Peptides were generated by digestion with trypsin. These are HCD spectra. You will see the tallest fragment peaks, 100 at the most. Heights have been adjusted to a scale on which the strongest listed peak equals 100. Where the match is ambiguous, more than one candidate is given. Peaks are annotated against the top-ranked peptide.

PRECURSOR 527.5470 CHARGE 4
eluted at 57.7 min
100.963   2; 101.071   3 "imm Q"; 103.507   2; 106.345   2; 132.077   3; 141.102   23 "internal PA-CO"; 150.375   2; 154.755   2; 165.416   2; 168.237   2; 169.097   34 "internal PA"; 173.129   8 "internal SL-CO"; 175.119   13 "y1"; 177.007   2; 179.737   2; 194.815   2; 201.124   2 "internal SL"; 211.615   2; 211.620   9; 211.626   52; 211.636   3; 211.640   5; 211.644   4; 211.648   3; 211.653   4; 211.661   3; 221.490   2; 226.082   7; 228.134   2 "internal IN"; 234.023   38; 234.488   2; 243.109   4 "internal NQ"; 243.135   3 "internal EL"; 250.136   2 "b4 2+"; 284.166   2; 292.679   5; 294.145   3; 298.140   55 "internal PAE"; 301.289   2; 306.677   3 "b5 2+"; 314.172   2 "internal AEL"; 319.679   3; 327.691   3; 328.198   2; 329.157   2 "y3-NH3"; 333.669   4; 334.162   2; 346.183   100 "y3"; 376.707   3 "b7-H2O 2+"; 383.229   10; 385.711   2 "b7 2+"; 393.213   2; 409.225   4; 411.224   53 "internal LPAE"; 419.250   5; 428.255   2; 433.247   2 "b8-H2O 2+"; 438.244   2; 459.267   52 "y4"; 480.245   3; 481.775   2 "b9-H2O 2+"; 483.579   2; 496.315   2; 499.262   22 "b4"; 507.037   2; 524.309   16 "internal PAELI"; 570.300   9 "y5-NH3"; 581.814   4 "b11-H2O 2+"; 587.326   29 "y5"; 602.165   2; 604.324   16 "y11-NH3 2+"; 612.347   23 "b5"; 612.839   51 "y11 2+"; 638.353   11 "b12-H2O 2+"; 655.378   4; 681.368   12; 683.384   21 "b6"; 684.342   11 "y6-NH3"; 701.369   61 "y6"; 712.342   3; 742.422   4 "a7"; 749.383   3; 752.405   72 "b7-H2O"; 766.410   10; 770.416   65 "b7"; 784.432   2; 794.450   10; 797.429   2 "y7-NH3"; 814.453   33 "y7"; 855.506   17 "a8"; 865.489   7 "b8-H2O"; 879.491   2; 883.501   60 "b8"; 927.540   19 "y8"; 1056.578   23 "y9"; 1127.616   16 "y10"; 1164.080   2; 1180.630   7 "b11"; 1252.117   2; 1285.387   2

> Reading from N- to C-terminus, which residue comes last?
Arginine, i.e. R.

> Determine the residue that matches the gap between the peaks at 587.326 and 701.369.
A difference of 114.043 is observed; it matches asparagine (N), residue mass 114.043.

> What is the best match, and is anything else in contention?
VRQDLASLPAELINQIGNR 0.99

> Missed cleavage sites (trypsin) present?
No cut occurred after R2, so the count is 1.

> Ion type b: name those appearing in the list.
b4, b5, b6, b7, b8 and b11.

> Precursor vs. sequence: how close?
A theoretical m/z of 527.5459 puts the error at +2.1 ppm.

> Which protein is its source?
Nucleus accumbens-associated protein 1 (NACC1, Q96RE7), residues 336 to 354.